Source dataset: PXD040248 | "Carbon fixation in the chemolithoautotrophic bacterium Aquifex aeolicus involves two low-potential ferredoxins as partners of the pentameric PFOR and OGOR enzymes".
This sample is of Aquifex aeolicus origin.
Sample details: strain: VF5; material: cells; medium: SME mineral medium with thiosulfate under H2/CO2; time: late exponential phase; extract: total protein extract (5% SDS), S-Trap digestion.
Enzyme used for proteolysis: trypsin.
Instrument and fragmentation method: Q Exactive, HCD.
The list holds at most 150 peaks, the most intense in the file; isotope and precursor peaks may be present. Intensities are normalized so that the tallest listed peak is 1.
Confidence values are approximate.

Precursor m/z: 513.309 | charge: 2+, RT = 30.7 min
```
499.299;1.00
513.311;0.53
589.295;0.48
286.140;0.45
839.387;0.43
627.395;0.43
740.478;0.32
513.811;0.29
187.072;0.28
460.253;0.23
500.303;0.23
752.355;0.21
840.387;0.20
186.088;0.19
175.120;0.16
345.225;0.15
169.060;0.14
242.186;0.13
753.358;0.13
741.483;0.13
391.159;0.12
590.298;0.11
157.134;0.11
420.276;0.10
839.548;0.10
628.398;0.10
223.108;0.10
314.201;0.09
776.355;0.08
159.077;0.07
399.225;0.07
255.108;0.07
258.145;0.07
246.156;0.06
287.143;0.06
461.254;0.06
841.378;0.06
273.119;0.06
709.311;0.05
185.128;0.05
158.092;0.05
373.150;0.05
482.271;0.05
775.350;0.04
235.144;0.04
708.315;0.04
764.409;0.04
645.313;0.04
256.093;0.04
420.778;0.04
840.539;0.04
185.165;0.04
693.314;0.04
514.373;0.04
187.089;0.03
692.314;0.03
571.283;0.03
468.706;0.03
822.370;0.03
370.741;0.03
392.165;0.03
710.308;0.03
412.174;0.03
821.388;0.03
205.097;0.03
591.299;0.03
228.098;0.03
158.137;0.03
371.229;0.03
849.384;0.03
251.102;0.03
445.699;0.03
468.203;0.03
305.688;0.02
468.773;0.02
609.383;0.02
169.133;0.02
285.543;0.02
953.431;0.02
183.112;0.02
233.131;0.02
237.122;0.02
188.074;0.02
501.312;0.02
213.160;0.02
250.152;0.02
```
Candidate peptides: {"GEVLKPINR": 0.99}
Elemental formula: C45H80N14O13
Theoretical neutral mass: 1024.6029 Da
Protein: N-methylhydantoinase A (hyuA, O66925)
Residues: 124-132
Protein's organism: Aquifex aeolicus
Order not fixed by the main ion series: G1-E2, P6-N8
Identified fragments: y1-NH3 (158.092), a2 (159.077), b2-H2O (169.060), y1 (175.120), internal-VL-CO (185.165), b2 (187.072), b2 13C (188.074), internal-VL (213.160), internal-LK (242.186), y4++ (250.152), a3 (258.145), b3 (286.140), b3 13C (287.143), y5-NH3++ (305.688), y5++ (314.201), y6++ (370.741), a4 (371.229), b4 (399.225), y7++ (420.276), y7++ 13C (420.778), y4-NH3 (482.271), y4 (499.299), y4 13C (500.303), parent++ (513.311), parent++ 13C (513.811), y5 (627.395), y5 13C (628.398), y6 (740.478), y6 13C (741.483), y7 (839.548)
Apparently also in the isolation window: ANSYEDVAR (2+), giving b2 (186.088), y2 (246.156), b3 (273.119), y3 (345.225), y4 (460.253), y5 (589.295), y6 (752.355), y7 (839.387), y8 (953.431)